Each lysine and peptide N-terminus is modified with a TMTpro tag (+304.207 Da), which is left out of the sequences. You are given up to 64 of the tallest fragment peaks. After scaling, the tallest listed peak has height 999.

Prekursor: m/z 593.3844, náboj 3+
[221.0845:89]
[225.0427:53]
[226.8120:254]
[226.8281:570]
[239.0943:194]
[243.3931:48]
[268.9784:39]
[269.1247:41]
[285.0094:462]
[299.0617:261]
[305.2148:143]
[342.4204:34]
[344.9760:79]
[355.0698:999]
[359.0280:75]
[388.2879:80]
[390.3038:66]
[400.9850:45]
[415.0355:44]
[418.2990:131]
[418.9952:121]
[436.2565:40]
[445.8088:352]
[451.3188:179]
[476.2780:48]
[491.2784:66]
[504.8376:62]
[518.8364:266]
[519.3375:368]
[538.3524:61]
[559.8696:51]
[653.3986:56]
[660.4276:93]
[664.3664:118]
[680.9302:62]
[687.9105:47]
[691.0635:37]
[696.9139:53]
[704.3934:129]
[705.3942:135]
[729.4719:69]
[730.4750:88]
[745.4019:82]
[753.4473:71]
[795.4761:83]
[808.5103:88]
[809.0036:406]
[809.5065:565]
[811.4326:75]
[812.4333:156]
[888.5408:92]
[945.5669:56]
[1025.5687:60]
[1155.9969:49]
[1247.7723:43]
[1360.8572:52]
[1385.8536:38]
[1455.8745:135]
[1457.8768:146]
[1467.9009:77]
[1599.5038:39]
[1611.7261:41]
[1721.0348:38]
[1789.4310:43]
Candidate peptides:
#1 ILELDGLLKR | 90%
PTMs: only the fixed ones
Molecular formula: C69[13C]14H146N16[15N]4O21
Matched intensity: 13%
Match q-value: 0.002
Neutral mass: 1777.131 Da
Order not fixed by the main ion series: L4-D5, L7-R10
Explained peaks: tag ion 305.2148, a1 390.3038, b1 418.2990, y5(2+) 445.8088, y7(2+) 559.8696, b3 660.4276, y9(2+) 680.9302, b5 888.5408, b6 945.5669, y8 1247.7723, y9 1360.8572

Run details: Digestion: trypsin. The mass spectrometer used for acquisition was Orbitrap Fusion Lumos.